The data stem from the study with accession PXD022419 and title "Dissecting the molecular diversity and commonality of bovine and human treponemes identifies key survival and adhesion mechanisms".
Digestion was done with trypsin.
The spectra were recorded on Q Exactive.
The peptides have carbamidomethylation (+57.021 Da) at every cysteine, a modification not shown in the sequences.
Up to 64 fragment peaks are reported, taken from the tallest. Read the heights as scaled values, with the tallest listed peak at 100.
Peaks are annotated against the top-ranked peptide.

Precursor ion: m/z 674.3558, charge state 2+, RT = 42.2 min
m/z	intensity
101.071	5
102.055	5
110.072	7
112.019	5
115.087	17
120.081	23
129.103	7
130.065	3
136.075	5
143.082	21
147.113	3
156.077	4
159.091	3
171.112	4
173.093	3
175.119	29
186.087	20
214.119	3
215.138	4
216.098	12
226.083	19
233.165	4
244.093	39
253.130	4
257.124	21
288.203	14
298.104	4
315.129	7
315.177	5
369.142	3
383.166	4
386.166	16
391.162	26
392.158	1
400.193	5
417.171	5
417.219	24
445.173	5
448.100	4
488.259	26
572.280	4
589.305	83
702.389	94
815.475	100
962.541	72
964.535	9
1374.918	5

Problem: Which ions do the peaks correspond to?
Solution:
- y1, 175.119
- y4, 417.219
- y5, 488.259
- y6, 589.305
- y7, 702.389
- y8, 815.475
- y9, 962.541
- b2, 143.082
- b3, 257.124
- b4, 386.166
- y4-17, 400.193
- y6-17, 572.280
- b4-17, 369.142
- a2, 115.087
- int TA, 173.093
- int AN, 186.087
- int LT, 215.138
- int NE-28, 216.098
- int NE-18, 226.083
- int NE, 244.093
- int ANE, 315.129
- int NEF, 391.162
- immonium Q, 101.071
- immonium E, 102.055
- immonium F, 120.081

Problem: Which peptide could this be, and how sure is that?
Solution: AANEFLLTAGGQR
P(correct): 99%

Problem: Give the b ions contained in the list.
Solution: b2, b3 and b4.

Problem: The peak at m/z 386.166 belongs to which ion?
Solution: What appears at m/z 386.166 is b4, namely the first 4 residues (AANE), charge 1+.

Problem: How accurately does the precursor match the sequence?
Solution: m/z calculated: 674.3544. Resulting error: +2.1 ppm.